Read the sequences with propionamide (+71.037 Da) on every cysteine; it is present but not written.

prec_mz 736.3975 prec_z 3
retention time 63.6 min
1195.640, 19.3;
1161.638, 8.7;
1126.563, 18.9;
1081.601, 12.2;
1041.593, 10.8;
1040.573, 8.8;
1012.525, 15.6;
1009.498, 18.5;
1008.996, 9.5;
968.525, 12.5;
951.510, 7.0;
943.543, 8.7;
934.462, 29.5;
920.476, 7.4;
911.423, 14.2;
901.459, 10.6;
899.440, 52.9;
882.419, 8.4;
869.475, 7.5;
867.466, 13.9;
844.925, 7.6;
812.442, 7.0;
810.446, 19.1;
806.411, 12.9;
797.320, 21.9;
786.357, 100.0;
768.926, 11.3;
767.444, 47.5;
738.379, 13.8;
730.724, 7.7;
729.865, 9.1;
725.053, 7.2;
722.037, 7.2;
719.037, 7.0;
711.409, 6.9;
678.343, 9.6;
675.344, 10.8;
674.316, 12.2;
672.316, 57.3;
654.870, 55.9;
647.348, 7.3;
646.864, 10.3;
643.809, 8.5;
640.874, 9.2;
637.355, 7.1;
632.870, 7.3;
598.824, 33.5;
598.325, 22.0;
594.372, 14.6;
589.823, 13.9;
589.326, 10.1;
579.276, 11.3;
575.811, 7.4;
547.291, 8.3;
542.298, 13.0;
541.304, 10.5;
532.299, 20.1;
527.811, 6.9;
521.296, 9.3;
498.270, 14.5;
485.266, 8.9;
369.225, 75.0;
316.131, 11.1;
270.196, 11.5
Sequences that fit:
1. IRPLNSEGTLNLLNCEPPR - 99%
Modifications: only the fixed ones
Chemical formula: C94H159N29O30S
Calculated mass: 2206.1528 Da
Share of listed intensity explained: 55%
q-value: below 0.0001
Peaks accounted for: b2+ = 270.196 | y3+ = 369.225 | y4+ = 498.270 | b10-H2O++ = 532.299 | b10++ = 541.304 | b11-H2O++ = 589.326 | b11-H2O++ isotope = 589.823 | b5+ = 594.372 | b11++ = 598.325 | b12++ = 654.870 | y5+ = 672.316 | b13++ = 711.409 | p-NH3+++ = 730.724 | y6+ = 786.357 | b7+ = 810.446 | b8+ = 867.466 | y7-NH3+ = 882.419 | y7+ = 899.440 | b9+ = 968.525 | y8+ = 1012.525 | b10+ = 1081.601 | y9+ = 1126.563 | b11+ = 1195.640

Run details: The sample analysed here came from Homo sapiens. Experimental condition: material: cerebral cortex; clinical group: chronic traumatic encephalopathy; extract: sarkosyl-insoluble fraction. The sample was digested using trypsin. Measurements were performed with timsTOF Pro as the instrument.